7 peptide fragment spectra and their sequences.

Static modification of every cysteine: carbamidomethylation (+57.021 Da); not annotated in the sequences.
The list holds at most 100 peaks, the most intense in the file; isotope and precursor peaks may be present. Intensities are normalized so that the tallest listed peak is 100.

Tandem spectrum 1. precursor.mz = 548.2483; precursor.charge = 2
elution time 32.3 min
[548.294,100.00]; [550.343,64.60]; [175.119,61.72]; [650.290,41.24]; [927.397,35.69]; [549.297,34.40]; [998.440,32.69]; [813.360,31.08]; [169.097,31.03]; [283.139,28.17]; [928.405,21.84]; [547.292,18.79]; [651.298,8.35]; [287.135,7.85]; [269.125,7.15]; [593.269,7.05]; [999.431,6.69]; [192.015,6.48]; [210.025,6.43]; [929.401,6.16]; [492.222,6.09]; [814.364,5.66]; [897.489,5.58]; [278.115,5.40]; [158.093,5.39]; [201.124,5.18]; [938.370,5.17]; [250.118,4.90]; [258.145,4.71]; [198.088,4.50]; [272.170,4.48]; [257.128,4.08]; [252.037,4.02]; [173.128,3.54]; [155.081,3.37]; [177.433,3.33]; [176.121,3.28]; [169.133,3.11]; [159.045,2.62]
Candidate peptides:
#1 PANYGTGMER - very strong
Modified residues: none | Molecular formula: C45H70N14O16S | Cleavages seen: 7 of 9
Ions assigned:
mz,ion
175.119,y1
492.222,y4
593.269,y5
650.290,y6
813.360,y7
927.397,y8
998.440,y9
169.097,b2
283.139,b3
158.093,y1-NH3
287.135,y2-NH3
250.118,int(NY-CO)
278.115,int(NY)
176.121,y1 iso1
651.298,y6 iso1
814.364,y7 iso1
928.405,y8 iso1
929.401,y8 iso2

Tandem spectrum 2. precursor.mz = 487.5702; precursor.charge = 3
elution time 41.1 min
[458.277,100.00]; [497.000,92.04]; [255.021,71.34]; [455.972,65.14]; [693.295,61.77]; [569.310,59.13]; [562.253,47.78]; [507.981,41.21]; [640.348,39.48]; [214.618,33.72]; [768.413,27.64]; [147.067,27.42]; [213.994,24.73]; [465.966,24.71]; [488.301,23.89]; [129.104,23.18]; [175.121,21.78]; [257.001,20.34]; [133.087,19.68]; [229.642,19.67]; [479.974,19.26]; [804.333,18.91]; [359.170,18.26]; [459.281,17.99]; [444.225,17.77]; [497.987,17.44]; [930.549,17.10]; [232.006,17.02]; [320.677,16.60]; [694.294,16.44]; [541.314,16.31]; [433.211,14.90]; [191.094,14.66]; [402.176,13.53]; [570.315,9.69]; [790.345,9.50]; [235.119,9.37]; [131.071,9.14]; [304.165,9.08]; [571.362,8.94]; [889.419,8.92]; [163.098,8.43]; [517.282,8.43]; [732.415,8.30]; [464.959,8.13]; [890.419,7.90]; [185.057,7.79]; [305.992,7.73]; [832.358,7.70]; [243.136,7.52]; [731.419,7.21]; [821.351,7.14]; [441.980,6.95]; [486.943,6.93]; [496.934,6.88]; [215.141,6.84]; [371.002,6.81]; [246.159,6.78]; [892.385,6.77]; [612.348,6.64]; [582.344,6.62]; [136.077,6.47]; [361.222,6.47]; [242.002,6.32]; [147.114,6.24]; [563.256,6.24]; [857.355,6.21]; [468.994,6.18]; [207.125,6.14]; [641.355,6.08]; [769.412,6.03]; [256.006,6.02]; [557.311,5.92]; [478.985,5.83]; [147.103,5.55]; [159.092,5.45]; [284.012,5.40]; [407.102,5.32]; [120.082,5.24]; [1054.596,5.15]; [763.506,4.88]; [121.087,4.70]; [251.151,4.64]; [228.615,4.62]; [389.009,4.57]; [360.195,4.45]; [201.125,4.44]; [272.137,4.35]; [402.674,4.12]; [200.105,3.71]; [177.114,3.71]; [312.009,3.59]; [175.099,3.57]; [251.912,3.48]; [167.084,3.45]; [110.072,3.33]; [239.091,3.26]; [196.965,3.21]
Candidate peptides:
#1 [Acetyl]-TKSPLAQMEEER - strong
Modified residues: acetylation on the N-terminus | Molecular formula: C60H101N17O23S | Cleavages seen: 7 of 11
Ions assigned:
mz,ion
175.121,y1
304.165,y2
433.211,y3
562.253,y4
693.295,y5
821.351,y6
892.385,y7
804.333,y6-NH3
402.176,y6-H2O^2+
402.674,y6-H2O^2+ iso1
563.256,y4 iso1
694.294,y5 iso1

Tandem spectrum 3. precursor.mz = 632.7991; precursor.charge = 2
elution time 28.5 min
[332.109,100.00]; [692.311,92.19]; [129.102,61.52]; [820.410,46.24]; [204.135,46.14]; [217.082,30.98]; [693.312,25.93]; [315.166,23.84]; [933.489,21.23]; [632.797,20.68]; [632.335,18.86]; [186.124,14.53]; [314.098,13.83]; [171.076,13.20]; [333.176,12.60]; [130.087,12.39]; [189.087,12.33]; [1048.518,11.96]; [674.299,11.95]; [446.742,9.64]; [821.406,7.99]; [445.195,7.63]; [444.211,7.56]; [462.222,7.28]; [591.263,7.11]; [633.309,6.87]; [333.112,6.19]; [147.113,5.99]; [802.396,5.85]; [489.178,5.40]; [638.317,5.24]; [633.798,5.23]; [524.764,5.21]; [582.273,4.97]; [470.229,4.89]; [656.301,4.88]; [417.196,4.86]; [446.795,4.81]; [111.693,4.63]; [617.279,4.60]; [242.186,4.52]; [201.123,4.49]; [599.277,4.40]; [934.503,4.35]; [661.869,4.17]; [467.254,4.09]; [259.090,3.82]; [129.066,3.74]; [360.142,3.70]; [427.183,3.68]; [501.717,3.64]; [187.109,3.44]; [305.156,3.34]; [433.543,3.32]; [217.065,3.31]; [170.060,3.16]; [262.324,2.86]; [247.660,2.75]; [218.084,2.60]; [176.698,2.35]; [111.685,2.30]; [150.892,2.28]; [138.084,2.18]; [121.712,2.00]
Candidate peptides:
#1 TDDLKTEEEGK - very strong
Modified residues: none | Molecular formula: C51H85N13O24 | Cleavages seen: 10 of 10
Ions assigned:
mz,ion
147.113,y1
204.135,y2
333.176,y3
462.222,y4
591.263,y5
692.311,y6
820.410,y7
933.489,y8
467.254,y8^2+
1048.518,y9
524.764,y9^2+
582.273,y10^2+
217.082,b2
332.109,b3
445.195,b4
129.102,y1-H2O
130.087,y1-NH3
186.124,y2-H2O
187.109,y2-NH3
315.166,y3-H2O
444.211,y4-H2O
674.299,y6-H2O
802.396,y7-H2O
314.098,b3-H2O
427.183,b4-H2O
189.087,a2
417.196,a4
632.797,parent^2+
242.186,int(LK)
360.142,int(TEE)
218.084,b2 iso1
333.112,b3 iso1
693.312,y6 iso1
821.406,y7 iso1

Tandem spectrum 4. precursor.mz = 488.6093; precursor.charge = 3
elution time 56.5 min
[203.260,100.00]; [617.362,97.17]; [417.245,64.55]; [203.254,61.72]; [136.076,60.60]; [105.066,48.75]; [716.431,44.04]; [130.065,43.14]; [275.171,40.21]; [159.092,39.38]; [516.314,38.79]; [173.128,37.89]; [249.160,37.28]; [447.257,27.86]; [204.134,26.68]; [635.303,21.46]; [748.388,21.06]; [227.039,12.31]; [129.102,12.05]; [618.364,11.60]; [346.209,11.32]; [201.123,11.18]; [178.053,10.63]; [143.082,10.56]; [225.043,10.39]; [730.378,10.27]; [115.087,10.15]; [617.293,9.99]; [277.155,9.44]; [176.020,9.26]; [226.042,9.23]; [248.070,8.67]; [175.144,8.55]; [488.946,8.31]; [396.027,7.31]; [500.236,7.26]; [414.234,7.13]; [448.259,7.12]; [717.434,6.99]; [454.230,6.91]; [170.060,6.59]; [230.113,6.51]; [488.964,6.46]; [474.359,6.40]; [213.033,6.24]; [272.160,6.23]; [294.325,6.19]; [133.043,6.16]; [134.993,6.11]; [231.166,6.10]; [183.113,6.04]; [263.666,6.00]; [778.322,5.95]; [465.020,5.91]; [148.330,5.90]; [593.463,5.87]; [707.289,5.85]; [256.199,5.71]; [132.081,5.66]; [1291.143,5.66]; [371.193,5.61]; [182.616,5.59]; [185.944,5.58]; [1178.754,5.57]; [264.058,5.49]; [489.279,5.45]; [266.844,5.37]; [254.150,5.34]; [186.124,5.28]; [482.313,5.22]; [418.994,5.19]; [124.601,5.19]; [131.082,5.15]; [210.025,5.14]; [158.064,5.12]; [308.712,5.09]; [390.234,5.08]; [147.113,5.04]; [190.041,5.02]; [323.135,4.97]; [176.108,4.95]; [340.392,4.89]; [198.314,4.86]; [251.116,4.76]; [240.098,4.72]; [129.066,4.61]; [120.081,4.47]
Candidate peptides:
#1 YIEQTLVTVAAAGK - very strong
Modified residues: none | Molecular formula: C66H110N16O21 | Cleavages seen: 10 of 13
Ions assigned:
mz,ion
147.113,y1
204.134,y2
275.171,y3
346.209,y4
417.245,y5
516.314,y6
617.362,y7
716.431,y8
277.155,b2
635.303,b5
748.388,b6
129.102,y1-H2O
186.124,y2-H2O
617.293,b5-H2O
730.378,b6-H2O
249.160,a2
115.087,int(AA-CO)
129.066,int(AG)
143.082,int(AA)
173.128,int(VT-CO)
183.113,int(VT-H2O)
201.123,int(VT)
230.113,int(QT)
254.150,int(TVA-H2O)
272.160,int(TVA)
371.193,int(IEQ)
136.076,immonium Y
618.364,y7 iso1
717.434,y8 iso1

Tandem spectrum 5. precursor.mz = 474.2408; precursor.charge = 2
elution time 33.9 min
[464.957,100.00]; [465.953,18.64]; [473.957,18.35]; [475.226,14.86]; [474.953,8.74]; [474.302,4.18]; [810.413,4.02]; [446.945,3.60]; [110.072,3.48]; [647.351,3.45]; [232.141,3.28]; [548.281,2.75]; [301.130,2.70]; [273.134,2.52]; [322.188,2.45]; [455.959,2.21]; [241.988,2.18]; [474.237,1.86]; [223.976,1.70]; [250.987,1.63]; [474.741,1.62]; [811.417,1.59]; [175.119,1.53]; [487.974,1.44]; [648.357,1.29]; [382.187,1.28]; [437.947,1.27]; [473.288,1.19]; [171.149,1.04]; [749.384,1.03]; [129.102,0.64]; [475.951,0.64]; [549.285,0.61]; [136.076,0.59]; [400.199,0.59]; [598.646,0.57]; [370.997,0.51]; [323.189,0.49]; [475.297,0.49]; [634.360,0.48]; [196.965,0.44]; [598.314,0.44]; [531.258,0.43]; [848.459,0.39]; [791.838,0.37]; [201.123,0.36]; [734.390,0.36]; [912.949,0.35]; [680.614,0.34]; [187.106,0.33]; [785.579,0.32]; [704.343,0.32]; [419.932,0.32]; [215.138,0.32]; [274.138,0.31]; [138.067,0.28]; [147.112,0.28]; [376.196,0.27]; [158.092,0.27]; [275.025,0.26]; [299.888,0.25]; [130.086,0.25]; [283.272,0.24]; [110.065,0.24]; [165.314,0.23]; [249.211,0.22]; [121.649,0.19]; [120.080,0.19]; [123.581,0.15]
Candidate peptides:
#1 HYVPEFR - strong
Modified residues: none | Molecular formula: C45H62N12O11 | Cleavages seen: 5 of 6
Ions assigned:
mz,ion
175.119,y1
322.188,y2
548.281,y4
647.351,y5
810.413,y6
301.130,b2
400.199,b3
158.092,y1-NH3
531.258,y4-NH3
382.187,b3-H2O
273.134,a2
474.237,parent^2+
110.072,immonium H
120.080,immonium F
136.076,immonium Y
274.138,a2 iso1
323.189,y2 iso1
474.741,parent^2+ iso1
549.285,y4 iso1
648.357,y5 iso1
811.417,y6 iso1

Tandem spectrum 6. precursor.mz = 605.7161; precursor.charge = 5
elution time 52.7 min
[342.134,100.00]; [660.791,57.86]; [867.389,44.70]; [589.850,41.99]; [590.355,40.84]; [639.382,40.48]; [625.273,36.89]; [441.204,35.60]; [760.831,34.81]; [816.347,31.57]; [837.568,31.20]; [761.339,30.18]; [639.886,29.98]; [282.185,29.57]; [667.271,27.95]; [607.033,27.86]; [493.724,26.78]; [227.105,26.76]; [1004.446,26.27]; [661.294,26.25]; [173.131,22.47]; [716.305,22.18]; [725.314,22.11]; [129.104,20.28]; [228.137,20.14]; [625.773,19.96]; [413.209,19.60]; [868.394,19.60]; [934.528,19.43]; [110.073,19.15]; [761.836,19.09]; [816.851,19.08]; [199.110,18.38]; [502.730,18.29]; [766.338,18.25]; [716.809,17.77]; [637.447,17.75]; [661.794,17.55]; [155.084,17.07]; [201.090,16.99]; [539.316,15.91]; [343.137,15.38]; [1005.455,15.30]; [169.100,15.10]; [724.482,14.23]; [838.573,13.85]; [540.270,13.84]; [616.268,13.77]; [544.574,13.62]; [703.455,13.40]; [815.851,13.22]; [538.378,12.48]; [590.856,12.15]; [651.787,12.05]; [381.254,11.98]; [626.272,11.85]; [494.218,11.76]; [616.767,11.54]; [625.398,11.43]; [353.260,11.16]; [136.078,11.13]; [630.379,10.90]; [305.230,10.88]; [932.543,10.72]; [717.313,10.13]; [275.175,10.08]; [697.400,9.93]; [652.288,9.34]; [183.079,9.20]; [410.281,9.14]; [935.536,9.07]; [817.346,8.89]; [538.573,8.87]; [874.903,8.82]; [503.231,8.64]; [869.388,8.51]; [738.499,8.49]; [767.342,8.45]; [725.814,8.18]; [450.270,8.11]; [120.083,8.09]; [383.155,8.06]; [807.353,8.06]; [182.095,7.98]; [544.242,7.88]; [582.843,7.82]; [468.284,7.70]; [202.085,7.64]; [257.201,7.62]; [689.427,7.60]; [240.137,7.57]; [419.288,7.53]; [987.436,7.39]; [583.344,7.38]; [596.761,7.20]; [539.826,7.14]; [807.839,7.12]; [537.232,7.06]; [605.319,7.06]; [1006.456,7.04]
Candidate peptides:
#1 KKPALVSIPEDVVQAEAGGM[Oxidation]HTVCLSKSG - strong
Modified residues: oxidation on M20 | Molecular formula: C129H218N36O43S2 | Cleavages seen: 7 of 28
Ions assigned:
mz,ion
257.201,b2
129.104,b2^2+
538.378,b5
637.447,b6
724.482,b7
837.568,b8
419.288,b8^2+
589.850,b11^2+
639.382,b12^2+
410.281,b8-H2O^2+
630.379,b12-H2O^2+
282.185,int(PAL)
342.134,int(PED)
381.254,int(PALV)
441.204,int(PEDV)
468.284,int(PALVS)
540.270,int(PEDVV)
110.073,immonium H
343.137,int(PED) iso1
590.355,b11^2+ iso1
590.856,b11^2+ iso2
639.886,b12^2+ iso1
838.573,b8 iso1

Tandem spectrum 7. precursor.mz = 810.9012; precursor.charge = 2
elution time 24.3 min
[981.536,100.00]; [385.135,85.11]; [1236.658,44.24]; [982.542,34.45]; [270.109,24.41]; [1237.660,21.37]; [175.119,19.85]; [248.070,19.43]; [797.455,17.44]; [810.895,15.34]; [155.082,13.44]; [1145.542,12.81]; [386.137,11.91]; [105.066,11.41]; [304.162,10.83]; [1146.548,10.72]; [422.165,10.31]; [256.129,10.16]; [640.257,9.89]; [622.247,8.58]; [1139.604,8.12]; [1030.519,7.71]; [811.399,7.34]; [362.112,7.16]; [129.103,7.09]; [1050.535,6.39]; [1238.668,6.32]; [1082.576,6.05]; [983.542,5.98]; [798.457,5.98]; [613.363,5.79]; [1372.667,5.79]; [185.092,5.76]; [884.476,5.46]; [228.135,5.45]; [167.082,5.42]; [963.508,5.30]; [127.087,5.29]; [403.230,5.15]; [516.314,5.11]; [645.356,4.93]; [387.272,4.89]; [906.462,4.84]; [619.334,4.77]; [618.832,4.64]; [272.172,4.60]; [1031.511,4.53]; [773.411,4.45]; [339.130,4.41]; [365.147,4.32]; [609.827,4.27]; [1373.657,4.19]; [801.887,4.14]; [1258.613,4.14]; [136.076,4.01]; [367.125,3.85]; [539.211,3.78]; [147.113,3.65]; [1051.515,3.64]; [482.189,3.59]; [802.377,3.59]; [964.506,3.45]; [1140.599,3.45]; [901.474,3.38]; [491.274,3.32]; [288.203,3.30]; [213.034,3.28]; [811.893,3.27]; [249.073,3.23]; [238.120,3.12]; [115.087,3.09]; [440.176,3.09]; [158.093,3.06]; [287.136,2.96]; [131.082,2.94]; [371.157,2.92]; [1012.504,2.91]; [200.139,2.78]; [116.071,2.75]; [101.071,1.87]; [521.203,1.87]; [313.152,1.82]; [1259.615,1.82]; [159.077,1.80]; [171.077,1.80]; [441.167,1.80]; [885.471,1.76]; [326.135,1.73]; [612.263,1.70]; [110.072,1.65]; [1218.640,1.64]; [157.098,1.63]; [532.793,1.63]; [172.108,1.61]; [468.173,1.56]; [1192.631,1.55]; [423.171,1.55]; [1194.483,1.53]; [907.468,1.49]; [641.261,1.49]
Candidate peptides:
#1 PGDDPGTPSPSPEVIR - strong
Modified residues: none | Molecular formula: C69H109N19O26 | Cleavages seen: 13 of 15
Ions assigned:
mz,ion
175.119,y1
288.203,y2
387.272,y3
516.314,y4
613.363,y5
797.455,y7
884.476,y8
981.536,y9
491.274,y9^2+
1082.576,y10
1139.604,y11
1236.658,y12
618.832,y12^2+
155.082,b2
270.109,b3
385.135,b4
482.189,b5
539.211,b6
640.257,b7
158.093,y1-NH3
532.793,y10-H2O^2+
1218.640,y12-H2O
609.827,y12-H2O^2+
367.125,b4-H2O
521.203,b6-H2O
622.247,b7-H2O
127.087,a2
612.263,a7
801.887,parent-H2O^2+
802.377,parent-NH3^2+
810.895,parent^2+
131.082,int(GT-CO)
157.098,int(PS-CO)
159.077,int(GT)
167.082,int(PS-H2O)
185.092,int(PS)
238.120,int(PGT-H2O)
256.129,int(PGT)
371.157,int(DPGT)
386.137,b4 iso1
619.334,y12^2+ iso1
641.261,b7 iso1
798.457,y7 iso1
811.399,parent^2+ iso1
982.542,y9 iso1
983.542,y9 iso2
1140.599,y11 iso1
1237.660,y12 iso1
1238.668,y12 iso2

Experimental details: The biological material was derived from Homo sapiens. Precursors were fragmented using HCD.